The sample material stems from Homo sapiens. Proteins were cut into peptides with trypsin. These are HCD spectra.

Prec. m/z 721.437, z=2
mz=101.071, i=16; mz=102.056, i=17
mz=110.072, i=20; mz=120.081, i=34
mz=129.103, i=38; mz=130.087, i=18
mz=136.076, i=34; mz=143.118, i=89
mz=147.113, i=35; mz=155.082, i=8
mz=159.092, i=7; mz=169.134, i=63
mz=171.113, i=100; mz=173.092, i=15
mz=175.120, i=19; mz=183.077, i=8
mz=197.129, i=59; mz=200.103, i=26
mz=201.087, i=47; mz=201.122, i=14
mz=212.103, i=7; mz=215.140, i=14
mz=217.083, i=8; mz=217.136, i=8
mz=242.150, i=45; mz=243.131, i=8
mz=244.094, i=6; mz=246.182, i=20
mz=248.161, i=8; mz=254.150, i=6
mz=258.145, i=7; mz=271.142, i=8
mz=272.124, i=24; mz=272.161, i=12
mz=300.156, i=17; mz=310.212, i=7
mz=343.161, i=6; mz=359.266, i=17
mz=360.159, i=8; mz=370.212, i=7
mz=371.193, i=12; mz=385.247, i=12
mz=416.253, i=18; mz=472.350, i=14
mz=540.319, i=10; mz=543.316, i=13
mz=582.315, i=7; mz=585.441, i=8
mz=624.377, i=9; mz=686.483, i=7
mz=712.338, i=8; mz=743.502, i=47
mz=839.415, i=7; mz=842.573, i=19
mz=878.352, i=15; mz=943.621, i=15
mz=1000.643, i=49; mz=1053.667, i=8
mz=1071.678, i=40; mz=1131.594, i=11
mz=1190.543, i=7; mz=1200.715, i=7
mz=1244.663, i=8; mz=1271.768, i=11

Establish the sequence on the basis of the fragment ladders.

Precursor m/z = 721.437, charge = 2+, neutral mass = 1440.859 Da.

Reading from the C-terminal end, the y series starts at water plus a proton (19.018):
y1 147.113: +128.095 = K
y2 246.182: +99.069 = V
y3 359.266: +113.084 = L/I
y4 472.350: +113.084 = L/I
y6 686.483: +214.133 = a gap, perhaps L/I + T
y7 743.502: +57.019 = G
y8 842.573: +99.071 = V
y9 943.621: +101.048 = T
y10 1000.643: +57.022 = G
y11 1071.678: +71.035 = A
y12 1200.715: +129.037 = tentatively E
y13 1271.768: +71.053 = A
From the last y ion up to MH+: 170.10 = a gap, perhaps A + V, or G + L/I

b series (read from the N-terminus; start 1.007, a proton):
b2 171.113: +170.106 = a gap, perhaps A + V, or G + L/I
b3 242.150: +71.037 = A
b4 371.193: +129.043 = tentatively E

These singly charged ions give only part of the sequence: [170.106]A[129.043]AGTVG[214.133]LLVK. Each L may be isoleucine.

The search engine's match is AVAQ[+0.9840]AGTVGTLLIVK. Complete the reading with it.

AV accounts for the 170.106 gap (calc. 170.106).
Q[+0.9840] accounts for the 129.043 gap (calc. 129.043).
TL accounts for the 214.133 gap (calc. 214.132).
The whole peptide comes to 1440.855 Da, against 1440.859 measured.

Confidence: almost certain
Peak labels: {"y1-H2O": 129.103, "y1-NH3": 130.087, "a2": 143.118, "y1": 147.113, "b2": 171.113, "int(AQ[+0.9840]-CO)": 173.092, "int(TL-H2O)": 197.129, "int(AQ[+0.9840])": 201.087, "int(TV)": 201.122, "int(TL)": 215.140, "b3": 242.150, "y2": 246.182, "int(GTL-H2O)": 254.150, "int(GTV)": 258.145, "int(AQ[+0.9840]A)": 272.124, "int(GTL)": 272.161, "int(VAQ[+0.9840])": 300.156, "y3": 359.266, "b4": 371.193, "int(GTLL)": 385.247, "y4": 472.350, "y6": 686.483, "y7": 743.502, "y8": 842.573, "y9": 943.621, "y10": 1000.643, "y11-H2O": 1053.667, "y11": 1071.678, "y12": 1200.715, "y13": 1271.768}